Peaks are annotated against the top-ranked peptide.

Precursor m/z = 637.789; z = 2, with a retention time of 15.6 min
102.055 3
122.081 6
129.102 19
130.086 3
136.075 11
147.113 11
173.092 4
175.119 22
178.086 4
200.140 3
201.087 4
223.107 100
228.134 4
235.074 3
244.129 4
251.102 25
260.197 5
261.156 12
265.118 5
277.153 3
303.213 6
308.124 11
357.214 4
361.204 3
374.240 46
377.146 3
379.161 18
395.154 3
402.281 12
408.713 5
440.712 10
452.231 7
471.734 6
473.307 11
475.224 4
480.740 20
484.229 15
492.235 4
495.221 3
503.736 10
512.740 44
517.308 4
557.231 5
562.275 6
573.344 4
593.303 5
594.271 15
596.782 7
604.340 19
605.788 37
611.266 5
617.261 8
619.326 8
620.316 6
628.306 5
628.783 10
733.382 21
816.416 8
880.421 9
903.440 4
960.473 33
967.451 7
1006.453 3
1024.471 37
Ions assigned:
223.11 → a2
512.74 → y9 2+
1024.47 → y9
605.79 → precursor-CH4SO 2+
960.47 → y9-CH4SO
251.10 → b2
175.12 → y1
733.38 → y6
480.74 → y9-CH4SO 2+
604.34 → y5
484.23 → y8 2+
594.27 → y10 2+
402.28 → y3
136.08 → Y immonium
308.12 → b3
503.74 → y9-H2O 2+
628.78 → precursor-H2O 2+
440.71 → y7 2+
880.42 → y7
816.42 → y7-CH4SO
967.45 → y8
452.23 → y8-CH4SO 2+
562.28 → y10-CH4SO 2+
303.21 → y2
408.71 → y7-CH4SO 2+
475.22 → y8-H2O 2+
517.31 → y4
102.06 → E immonium
235.07 → int(SM[Oxidation])
395.15 → b4
377.15 → b4-H2O
1006.45 → y9-H2O
Call: SYGSM[Oxidation]ESDVKR (confidence 99%)
Theoretical neutral mass: 1273.5609 Da
Explained intensity: 69%
Source protein: PPIase cyclophilin-type domain-containing protein (AXG93_2884s1190, A0A176WNB5)
Residues the ladder does not order: none

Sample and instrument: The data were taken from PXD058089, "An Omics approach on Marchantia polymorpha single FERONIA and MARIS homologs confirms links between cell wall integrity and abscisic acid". The sample was prepared from Marchantia polymorpha. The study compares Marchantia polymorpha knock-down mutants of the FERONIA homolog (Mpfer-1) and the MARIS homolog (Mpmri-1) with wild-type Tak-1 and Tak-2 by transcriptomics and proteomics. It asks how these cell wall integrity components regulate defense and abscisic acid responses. Sample conditions: run type: fraction series; material: thallus with rhizoids; pooled conditions: Tak-1, Tak-2, Mpfer-1, Mpmri-1; extract: strong cation exchange fractionation; fraction: SCX fraction 6. Protease for the digest: trypsin. Fragmentation by HCD; spectra measured on Q Exactive Plus.